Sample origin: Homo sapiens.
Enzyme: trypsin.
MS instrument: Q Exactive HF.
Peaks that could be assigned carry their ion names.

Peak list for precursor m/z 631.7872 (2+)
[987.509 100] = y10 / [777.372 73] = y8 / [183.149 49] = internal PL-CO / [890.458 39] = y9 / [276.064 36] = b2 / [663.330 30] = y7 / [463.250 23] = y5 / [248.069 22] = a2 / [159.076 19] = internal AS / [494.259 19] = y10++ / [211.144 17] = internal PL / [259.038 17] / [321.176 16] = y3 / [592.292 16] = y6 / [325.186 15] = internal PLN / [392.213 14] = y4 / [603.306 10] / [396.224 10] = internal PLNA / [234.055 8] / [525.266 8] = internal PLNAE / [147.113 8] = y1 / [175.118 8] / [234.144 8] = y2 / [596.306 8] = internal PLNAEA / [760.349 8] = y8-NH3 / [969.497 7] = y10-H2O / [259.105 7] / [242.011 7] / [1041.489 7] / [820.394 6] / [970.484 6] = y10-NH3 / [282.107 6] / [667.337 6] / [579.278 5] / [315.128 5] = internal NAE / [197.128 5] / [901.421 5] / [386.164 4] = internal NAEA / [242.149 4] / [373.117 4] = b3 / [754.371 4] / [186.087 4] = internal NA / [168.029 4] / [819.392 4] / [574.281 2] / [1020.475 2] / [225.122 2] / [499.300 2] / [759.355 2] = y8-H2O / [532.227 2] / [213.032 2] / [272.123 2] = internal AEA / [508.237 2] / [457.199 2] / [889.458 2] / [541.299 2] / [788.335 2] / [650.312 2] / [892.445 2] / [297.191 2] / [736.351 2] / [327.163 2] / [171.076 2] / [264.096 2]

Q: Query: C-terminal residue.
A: Lysine, symbol K.

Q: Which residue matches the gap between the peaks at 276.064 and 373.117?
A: Between the peaks lies a gap of 97.053, matching proline (P), for which the residue mass is 97.053.

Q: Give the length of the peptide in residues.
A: It has 12 residues.

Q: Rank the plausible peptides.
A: {"DC(cam)PLNAEAASSK": 0.99}

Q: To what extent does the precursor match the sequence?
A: Expected m/z 631.7877; deviation -0.8 ppm.

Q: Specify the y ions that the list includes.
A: y1, y2, y3, y4, y5, y6, y7, y8, y9 and y10.

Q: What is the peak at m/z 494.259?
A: For m/z 494.259, the assignment is y10++: the last 10 residues (PLNAEAASSK), charge 2+.

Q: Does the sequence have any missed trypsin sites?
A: It has none.